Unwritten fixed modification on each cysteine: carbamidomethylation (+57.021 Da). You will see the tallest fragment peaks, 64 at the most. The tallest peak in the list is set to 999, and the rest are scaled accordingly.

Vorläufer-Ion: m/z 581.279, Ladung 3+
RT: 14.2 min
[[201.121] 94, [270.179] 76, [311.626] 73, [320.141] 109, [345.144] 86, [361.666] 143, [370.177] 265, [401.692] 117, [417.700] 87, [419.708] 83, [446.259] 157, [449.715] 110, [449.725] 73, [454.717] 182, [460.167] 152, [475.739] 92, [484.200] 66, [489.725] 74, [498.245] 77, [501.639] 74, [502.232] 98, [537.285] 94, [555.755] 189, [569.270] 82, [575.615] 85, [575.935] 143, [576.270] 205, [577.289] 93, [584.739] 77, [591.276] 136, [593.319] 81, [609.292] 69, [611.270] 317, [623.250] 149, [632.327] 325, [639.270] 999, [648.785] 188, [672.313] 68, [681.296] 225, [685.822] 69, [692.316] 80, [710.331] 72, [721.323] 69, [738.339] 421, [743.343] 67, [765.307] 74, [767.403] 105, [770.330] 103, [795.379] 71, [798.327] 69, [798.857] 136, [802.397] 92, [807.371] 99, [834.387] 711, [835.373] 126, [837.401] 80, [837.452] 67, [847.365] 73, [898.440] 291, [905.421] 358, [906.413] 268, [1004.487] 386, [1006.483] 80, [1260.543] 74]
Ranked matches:
#1 KEDEHVVASDADLDAK [0.99]
Chemical formula: C72H116N20O30; Calculated mass: 1740.8166 Da; Intensity explained: 50%; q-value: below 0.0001; From protein: Islet cell autoantigen 1 (ICA1, Q05084); Species: Homo sapiens; Precursor neutral mass: 1740.815 Da; Order taken from the database: E2-H5, L13-K16
Identified fragments:
201.121  y2-NH3
311.626  b5-NH3^2+
320.141  b5^2+
417.700  y8^2+
446.259  y4
484.200  b4-H2O
489.725  b9-NH3^2+
498.245  b9^2+
555.755  b10^2+
575.615  precursor-NH3^3+
591.276  b11^2+
632.327  y6
639.270  b5
648.785  b12^2+
721.323  b6-NH3
738.339  b6
798.857  y15-NH3^2+
807.371  y15^2+
834.387  y8
837.401  b7
905.421  y9
1004.487  y10

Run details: Species of origin: Homo sapiens. The sample: material: esophagogastric junction tissue. Cleavage enzyme: trypsin. Measured on autoflex.